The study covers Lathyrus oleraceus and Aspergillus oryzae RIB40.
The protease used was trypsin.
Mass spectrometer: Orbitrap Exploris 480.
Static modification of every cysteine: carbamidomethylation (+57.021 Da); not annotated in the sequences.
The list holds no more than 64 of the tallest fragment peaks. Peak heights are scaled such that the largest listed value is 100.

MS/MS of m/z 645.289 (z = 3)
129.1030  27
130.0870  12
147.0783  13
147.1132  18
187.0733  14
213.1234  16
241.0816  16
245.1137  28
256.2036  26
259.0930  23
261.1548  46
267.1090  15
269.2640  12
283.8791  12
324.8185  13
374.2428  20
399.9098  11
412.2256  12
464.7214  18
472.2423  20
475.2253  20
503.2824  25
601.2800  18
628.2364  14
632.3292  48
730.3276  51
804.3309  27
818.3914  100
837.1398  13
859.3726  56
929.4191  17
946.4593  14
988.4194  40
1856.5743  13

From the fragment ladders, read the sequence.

The precursor sits at m/z 645.289 with charge 3+, so the neutral mass is 1932.845 Da.

We read the y series from the C-terminus, starting from water plus a proton (19.018):
y1 147.1132: +128.0954 = K
y2 261.1548: +114.0416 = N
y3 374.2428: +113.0880 = L/I
y4 503.2824: +129.0396 = E
y5 632.3292: +129.0468 = E
y 818.3914: +186.0622 = a gap (could be W, or A + D, or E + G, in either order)
y 946.4593: +128.0679 = Q
End of the y ladder to MH+: 987.39 = a gap, not read here

Take a proton (1.007) as the start and read the b series from the N-terminus:
b 472.2423: +471.2350 = a gap, not read here
b 601.2800: +129.0377 = E
b 730.3276: +129.0476 = E
b 859.3726: +129.0450 = E
b 988.4194: +129.0468 = E

Putting the steps together: <471.2350>EEEEQ<186.0622>EELNK. This is not a full sequence. I and L are not distinguished.

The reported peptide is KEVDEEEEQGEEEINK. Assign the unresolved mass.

- KEVD: calculated 471.233, observed 471.2350
- GE: calculated 186.064, observed 186.0622
Calculated mass 1932.844 Da; observed 1932.845 Da.

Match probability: 99%
Fragment ions:
129.1030 y1-18
130.0870 y1-17
147.1132 y1
187.0733 internal-GE
241.0816 internal-EE-18
259.0930 internal-EE
261.1548 y2
374.2428 y3
464.7214 y8-18^2
472.2423 b4
503.2824 y4
601.2800 b5
632.3292 y5
730.3276 b6
818.3914 y7
859.3726 b7
929.4191 y8-17
946.4593 y8
988.4194 b8